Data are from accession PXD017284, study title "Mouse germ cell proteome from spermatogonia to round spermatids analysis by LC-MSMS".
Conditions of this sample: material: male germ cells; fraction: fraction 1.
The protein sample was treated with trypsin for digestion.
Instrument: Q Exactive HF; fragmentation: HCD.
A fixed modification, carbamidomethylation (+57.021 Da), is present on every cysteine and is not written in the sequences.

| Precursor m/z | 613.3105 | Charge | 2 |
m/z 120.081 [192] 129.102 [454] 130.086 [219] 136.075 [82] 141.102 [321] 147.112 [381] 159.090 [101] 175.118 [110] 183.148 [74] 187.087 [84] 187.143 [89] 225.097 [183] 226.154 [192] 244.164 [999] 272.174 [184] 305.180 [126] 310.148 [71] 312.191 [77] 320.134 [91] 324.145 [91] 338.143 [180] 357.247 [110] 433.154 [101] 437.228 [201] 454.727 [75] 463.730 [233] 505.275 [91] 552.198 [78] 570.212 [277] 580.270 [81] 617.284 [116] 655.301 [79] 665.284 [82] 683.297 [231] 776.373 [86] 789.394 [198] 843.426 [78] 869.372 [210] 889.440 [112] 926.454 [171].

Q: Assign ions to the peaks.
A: 147.11 -> y1 +K, 244.16 -> y2 +P, 357.25 -> y3 +I, 789.39 -> y7, 926.45 -> y8 +H, 463.73 -> y8 2+, 437.23 -> b3 +LWH, 869.37 -> b7, 129.10 -> y1-H2O, 130.09 -> y1-NH3, 226.15 -> y2-H2O, 454.73 -> y8-H2O 2+, 272.17 -> a2, 225.10 -> internal HS, 324.15 -> internal WH, 433.15 -> internal STED, 159.09 -> immonium W

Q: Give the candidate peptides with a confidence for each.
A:
- LWHSTEDIPK 0.99

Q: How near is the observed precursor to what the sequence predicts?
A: The m/z calculates to 613.3142, so the error is -6.1 ppm.